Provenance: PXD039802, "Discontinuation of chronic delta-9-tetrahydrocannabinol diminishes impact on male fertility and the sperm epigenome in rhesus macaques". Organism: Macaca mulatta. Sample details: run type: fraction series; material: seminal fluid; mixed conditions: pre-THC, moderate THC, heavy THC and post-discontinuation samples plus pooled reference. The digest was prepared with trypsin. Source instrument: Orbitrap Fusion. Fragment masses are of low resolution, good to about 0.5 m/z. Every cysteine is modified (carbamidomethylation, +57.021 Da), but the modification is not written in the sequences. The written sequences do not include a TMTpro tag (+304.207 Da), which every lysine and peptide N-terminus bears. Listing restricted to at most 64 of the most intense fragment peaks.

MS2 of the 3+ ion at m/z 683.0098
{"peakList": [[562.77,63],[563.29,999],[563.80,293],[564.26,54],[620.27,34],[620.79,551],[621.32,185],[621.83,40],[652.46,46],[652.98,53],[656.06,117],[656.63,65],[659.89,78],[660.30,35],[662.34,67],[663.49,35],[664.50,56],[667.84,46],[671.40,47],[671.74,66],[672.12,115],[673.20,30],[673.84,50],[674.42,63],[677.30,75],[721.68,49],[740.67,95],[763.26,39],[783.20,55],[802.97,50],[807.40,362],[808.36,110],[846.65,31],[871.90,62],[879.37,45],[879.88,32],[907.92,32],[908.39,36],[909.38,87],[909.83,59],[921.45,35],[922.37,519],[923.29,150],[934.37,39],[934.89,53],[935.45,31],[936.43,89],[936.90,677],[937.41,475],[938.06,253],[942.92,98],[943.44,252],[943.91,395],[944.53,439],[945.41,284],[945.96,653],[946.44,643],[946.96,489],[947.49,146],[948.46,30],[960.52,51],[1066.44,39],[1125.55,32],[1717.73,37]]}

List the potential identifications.
GGWSDDGCSVKDR 99%

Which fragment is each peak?
563.29 = y7++, 620.79 = y8++, 674.42 = b4-H2O+, 807.40 = b5+, 808.36 = b5+ M+1, 879.37 = b11++, 908.39 = y5+, 922.37 = b6+, 923.29 = b6+ M+1, 936.90 = b12++, 1125.55 = y7+

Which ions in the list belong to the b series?
b5, b6, b11 and b12.

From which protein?
Adhesion G-protein coupled receptor G2 (EGK_20311, A0A8J8Y8Z3), residues 582 to 594.